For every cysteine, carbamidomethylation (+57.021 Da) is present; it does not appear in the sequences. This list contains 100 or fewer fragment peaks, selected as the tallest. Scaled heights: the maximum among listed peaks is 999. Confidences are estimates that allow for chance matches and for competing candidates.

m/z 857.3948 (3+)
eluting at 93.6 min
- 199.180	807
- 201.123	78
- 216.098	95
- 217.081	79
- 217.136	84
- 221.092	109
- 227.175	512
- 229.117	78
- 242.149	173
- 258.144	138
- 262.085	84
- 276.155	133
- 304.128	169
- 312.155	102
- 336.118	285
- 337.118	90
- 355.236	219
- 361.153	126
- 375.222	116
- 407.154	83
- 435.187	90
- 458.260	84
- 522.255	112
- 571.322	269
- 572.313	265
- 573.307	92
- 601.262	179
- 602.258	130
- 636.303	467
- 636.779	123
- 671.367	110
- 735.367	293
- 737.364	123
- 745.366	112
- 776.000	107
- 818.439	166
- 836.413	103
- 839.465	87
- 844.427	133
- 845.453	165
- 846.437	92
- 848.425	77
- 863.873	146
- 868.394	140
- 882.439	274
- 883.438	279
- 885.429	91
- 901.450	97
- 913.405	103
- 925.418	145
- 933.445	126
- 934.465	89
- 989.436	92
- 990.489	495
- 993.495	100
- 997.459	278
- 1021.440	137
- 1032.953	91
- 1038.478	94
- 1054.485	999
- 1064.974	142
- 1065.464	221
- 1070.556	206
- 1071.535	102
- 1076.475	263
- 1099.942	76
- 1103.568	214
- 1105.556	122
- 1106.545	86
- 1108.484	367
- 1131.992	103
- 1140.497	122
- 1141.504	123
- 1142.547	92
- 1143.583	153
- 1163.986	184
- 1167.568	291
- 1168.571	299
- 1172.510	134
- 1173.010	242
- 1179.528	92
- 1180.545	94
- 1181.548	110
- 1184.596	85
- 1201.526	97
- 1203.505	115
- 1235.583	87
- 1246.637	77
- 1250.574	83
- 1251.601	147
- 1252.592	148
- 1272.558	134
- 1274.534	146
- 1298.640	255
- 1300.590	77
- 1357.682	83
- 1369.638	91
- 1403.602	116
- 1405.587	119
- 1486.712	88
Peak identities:
276.16 y2 +EK
375.22 y3 +V
522.26 y4 +M[Oxidation]
636.30 y5 +N
735.37 y6 +V
882.44 y7 +F
997.46 y8 +D
1054.49 y9 +G
1167.57 y10 +L
1369.64 y12 +AM
863.87 y15++ +GYD[Cation:Na]
913.41 y16++ +V
1021.44 y18++ +SE
1064.97 y19++ +S
1108.48 y20++ +S
1172.51 y21++ +Q
227.18 b2 +IL
355.24 b3 +Q
745.37 b7
844.43 b8 +V
901.45 b9 +G
1201.53 b11 +YD[Cation:Na]
1272.56 b12 +A
1403.60 b13 +M
258.14 y2-H2O
458.26 y4-CH4SO
671.37 y6-CH4SO
818.44 y7-CH4SO
990.49 y9-CH4SO
1103.57 y10-CH4SO
989.44 y18-CH4SO++
1032.95 y19-CH4SO++
1076.48 y20-CH4SO++
1140.50 y21-CH4SO++
1163.99 y21-NH3++
883.44 b9-H2O
199.18 a2
201.12 int(EV-CO)
216.10 int(QS)
217.08 int(SE)
221.09 int(GY)
229.12 int(EV)
242.15 int(LQ)
262.09 int(NM[Oxidation])
361.15 int(VNM[Oxidation])
1168.57 y10 iso1
1173.01 y21++ iso1
Likeliest peptide: ILQSSSEVGYDAMLGDFVNM[Oxidation]VEK, carrying a sodium ion in place of a proton (+21.982 Da) at an undetermined site [highly likely]
Protein match: 60 kDa heat shock protein, mitochondrial (Hspd1, P63038)
Protein positions: 494-516
Precursor neutral mass: 2569.163 Da

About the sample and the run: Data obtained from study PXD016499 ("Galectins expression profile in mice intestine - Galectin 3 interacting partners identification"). The sample comes from Mus musculus. Proteins were cut into peptides with trypsin. Fragmentation method: HCD.